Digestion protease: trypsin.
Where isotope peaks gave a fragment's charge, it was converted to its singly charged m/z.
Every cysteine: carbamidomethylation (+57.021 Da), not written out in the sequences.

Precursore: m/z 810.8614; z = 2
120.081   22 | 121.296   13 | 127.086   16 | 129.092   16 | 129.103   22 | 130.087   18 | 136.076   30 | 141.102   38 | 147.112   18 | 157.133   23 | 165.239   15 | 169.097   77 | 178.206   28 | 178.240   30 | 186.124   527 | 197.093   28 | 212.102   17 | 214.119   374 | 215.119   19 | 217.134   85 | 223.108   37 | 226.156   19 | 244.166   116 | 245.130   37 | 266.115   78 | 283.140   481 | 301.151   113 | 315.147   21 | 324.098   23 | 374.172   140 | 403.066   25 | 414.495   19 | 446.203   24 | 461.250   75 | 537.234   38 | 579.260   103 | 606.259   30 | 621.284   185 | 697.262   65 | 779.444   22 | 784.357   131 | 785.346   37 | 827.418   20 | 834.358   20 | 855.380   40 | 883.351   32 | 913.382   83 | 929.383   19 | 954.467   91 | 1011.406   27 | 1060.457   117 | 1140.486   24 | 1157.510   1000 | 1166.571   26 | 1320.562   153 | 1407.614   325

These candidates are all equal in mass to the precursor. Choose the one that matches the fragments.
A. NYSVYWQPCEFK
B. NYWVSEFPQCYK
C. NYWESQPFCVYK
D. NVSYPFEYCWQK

NVSYPFEYCWQK, choice D. How many b and y ions does each candidate match? 3 for A, 3 for B, 3 for C and 12 for D.

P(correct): 99%
Peak assignments:
120.081 → immonium F
129.103 → y1-18
130.087 → y1-17
136.076 → immonium Y
147.112 → y1
186.124 → a2
197.093 → b2-17
214.119 → b2
217.134 → PF-28 internal
245.130 → PF internal
283.140 → b3-18
301.151 → b3
315.147 → WQ internal
374.172 → PFE internal
446.203 → b4-18
461.250 → y3
537.234 → YPFE internal
579.260 → y8^2
621.284 → y4
697.262 → PFEYC internal
784.357 → y5
913.382 → y6
1060.457 → y7
1140.486 → y8-17
1157.510 → y8
1320.562 → y9
1407.614 → y10